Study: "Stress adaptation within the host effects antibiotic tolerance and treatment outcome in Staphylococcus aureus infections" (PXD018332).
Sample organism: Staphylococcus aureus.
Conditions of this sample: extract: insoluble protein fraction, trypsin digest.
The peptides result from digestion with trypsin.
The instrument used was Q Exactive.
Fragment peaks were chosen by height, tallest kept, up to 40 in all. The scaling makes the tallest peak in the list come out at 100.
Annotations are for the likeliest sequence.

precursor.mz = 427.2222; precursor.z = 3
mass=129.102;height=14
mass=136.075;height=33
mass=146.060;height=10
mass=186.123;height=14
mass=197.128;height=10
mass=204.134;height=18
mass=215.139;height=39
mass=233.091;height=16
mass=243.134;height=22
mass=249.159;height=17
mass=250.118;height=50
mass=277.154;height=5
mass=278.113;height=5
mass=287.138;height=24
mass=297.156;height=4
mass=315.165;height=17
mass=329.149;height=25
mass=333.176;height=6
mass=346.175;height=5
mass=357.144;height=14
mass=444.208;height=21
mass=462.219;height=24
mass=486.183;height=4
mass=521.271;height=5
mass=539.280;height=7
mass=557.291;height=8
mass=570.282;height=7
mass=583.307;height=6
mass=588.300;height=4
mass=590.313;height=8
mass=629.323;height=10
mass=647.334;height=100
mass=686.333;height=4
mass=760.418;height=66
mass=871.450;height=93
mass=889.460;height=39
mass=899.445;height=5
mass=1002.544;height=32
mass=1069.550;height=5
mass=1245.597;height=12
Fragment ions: 204.134 y2, 333.176 y3, 462.219 y4, 590.313 y5, 647.334 y6, 760.418 y7, 889.460 y8, 297.156 y8^3, 1002.544 y9, 583.307 y10^2, 278.113 b2, 129.102 y1-H2O, 186.123 y2-H2O, 315.165 y3-H2O, 444.208 y4-H2O, 629.323 y6-H2O, 871.450 y8-H2O, 250.118 a2, 215.139 internal IE-CO, 243.134 internal IE, 249.159 internal YI-CO, 277.154 internal YI, 136.075 imm(Y)
Hits:
1. NYIEIGKEEGK - 0.99
PTMs: none
Elemental formula: C56H90N14O20
Calculated monoisotopic mass: 1278.6456 Da
Cleavages seen: 9 of 10
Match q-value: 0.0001
Protein: 1-pyrroline-5-carboxylate dehydrogenase (rocA, P63939)
Protein positions: 372-382
Organism: Staphylococcus aureus